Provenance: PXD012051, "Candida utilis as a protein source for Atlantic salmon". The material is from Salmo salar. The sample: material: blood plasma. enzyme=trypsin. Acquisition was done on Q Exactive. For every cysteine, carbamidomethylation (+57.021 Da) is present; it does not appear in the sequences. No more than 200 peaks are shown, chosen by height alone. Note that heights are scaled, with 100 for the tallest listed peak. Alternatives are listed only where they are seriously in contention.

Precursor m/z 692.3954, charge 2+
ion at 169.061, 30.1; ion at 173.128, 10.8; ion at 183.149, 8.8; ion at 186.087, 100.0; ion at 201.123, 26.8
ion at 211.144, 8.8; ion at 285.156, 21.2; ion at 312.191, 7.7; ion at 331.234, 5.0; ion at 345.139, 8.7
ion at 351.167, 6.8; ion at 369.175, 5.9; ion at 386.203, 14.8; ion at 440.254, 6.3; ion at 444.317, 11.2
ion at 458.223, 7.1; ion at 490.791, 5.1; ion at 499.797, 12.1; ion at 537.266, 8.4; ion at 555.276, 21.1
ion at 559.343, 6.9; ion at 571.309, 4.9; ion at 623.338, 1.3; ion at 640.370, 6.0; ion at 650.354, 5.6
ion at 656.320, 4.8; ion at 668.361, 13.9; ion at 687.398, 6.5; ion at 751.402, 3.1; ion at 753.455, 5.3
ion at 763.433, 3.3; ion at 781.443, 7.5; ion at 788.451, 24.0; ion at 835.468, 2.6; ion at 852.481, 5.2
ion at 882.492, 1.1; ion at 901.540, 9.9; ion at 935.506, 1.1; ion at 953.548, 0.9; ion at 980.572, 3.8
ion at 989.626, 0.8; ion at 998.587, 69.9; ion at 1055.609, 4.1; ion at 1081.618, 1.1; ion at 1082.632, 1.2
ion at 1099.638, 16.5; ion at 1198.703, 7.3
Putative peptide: GQVTPLTQDLLAK (almost certain)
Modifications: none
Formula: C61H106N16O20
Backbone bonds with an ion: 9 of 12
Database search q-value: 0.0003
Measured neutral mass: 1382.776 Da
Annotated peaks:
b2	186.087
y9	998.587
b2-NH3	169.061
y2-NH3	201.123
y7	788.451
b3	285.156
internal PLTQD	555.276
y10	1099.638
b4	386.203
internal PLTQDL	668.361
y9++	499.797
y4	444.317
y8	901.540
internal PL-CO	183.149
internal PL	211.144
internal TQD	345.139
internal TPL	312.191
y11	1198.703
internal LTQD	458.223
y5	559.343
y6	687.398
b4-NH3	369.175
y9-H2O++	490.791
y3	331.234
y9-H2O	980.572
y10-H2O	1081.618